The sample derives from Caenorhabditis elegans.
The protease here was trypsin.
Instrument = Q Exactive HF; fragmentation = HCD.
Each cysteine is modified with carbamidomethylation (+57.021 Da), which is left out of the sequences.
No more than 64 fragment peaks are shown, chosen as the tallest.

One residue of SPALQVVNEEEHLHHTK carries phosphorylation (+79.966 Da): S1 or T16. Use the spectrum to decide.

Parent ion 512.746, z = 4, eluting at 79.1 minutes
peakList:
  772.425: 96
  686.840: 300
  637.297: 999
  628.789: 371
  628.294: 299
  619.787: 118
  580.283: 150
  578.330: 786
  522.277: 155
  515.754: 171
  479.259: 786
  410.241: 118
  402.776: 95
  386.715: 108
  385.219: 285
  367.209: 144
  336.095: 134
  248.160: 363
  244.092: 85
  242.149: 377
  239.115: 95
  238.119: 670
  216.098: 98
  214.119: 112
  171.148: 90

The modification lies on S1, hence S(ph)PALQVVNEEEHLHHTK. The ion evidence from y2 at 248.160, y10 2+ at 637.297 and y11 2+ at 686.840 matches a modified S1 and not a modification on T16.

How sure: 0.99
Peak labels: 248.160 y2 | 385.219 y3 | 522.277 y4 | 772.425 y6 | 386.715 y6 2+ | 515.754 y8 2+ | 580.283 y9 2+ | 637.297 y10 2+ | 686.840 y11 2+ | 336.095 b3 | 367.209 y3-H2O | 628.294 y10-H2O 2+ | 628.789 y10-NH3 2+ | 238.119 b3-H3PO4 | 479.259 b5-H3PO4 | 578.330 b6-H3PO4 | 214.119 int(VN) | 216.098 int(NE-CO) | 239.115 int(HT) | 242.149 int(LQ) | 244.092 int(NE) | 410.241 int(PALQ)